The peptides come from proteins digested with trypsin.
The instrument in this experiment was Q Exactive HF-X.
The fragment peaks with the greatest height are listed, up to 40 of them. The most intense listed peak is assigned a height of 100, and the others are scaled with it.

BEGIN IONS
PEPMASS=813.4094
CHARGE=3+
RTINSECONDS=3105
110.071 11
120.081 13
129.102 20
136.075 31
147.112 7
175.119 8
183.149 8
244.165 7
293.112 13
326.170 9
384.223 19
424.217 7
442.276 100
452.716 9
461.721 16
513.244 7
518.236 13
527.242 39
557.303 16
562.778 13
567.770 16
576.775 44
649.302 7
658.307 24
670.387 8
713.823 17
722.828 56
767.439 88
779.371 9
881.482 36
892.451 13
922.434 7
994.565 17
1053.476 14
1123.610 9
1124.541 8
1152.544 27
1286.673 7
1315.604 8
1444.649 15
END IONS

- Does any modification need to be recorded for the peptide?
  Negative.

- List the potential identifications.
  * EGALHREEMVYELNPLDPLGR (prob. 99%)

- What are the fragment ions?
  110.071 imm H
136.075 imm Y
175.119 y1
293.112 YE internal
326.170 PLD internal
384.223 y7++
442.276 y4
452.716 b8-H2O++
461.721 b8++
518.236 b9-H2O++
527.242 b9++
557.303 y5
567.770 b10-H2O++
576.775 b10++
649.302 b11-H2O++
658.307 b11++
670.387 y6
713.823 b12-H2O++
722.828 b12++
767.439 y7
779.371 b13++
881.482 y8
922.434 b8
994.565 y9
1053.476 b9
1123.610 y10
1152.544 b10
1286.673 y11
1315.604 b11
1444.649 b12

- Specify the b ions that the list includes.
  b8, b9, b10, b11, b12 and b13.